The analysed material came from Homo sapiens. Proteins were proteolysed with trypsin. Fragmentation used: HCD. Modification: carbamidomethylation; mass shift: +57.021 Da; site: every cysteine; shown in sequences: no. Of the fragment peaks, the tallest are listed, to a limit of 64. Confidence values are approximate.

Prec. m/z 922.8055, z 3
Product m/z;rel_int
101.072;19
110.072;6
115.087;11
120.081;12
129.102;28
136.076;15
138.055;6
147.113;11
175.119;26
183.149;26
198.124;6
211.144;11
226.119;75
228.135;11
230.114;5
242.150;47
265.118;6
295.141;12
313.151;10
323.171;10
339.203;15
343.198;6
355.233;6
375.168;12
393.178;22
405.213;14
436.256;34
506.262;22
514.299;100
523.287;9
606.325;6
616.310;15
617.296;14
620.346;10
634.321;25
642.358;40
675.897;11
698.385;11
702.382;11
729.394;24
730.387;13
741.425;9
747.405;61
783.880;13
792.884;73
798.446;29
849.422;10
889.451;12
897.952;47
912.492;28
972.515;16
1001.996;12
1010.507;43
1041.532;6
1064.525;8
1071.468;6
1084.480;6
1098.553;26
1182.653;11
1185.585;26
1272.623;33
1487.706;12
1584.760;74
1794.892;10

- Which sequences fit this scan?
  IQYTQIPQPLPSQSSGENGVQPLER, almost certain

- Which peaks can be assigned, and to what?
  101.072: imm(Q), 136.076: imm(Y), 175.119: y1, 183.149: internal-IP-CO, 198.124: internal-PQ-CO, 211.144: internal-IP, 226.119: internal-PQ, 228.135: internal-VQ, 230.114: internal-TQ, 242.150: b2, 265.118: internal-YT, 295.141: internal-PSQ-H2O, 313.151: internal-PSQ, 323.171: internal-PQP, 339.203: internal-QIP, 343.198: internal-TQI, 375.168: internal-QYT-H2O, 393.178: internal-QYT, 405.213: b3, 436.256: internal-IPQP, 506.262: b4, 514.299: y4, 523.287: internal-PLPSQ, 606.325: a5, 616.310: b5-H2O, 617.296: b5-NH3, 634.321: b5, 642.358: y5, 729.394: b6-H2O, 741.425: y6, 747.405: b6, 783.880: y15-H2O++, 792.884: y15++, 798.446: y7, 849.422: y16++, 897.952: y17++, 912.492: y8, 972.515: b8, 1001.996: y19-NH3++, 1010.507: y19++, 1041.532: y9, 1098.553: y10, 1182.653: b10, 1185.585: y11, 1272.623: y12, 1487.706: y14, 1584.760: y15, 1794.892: y17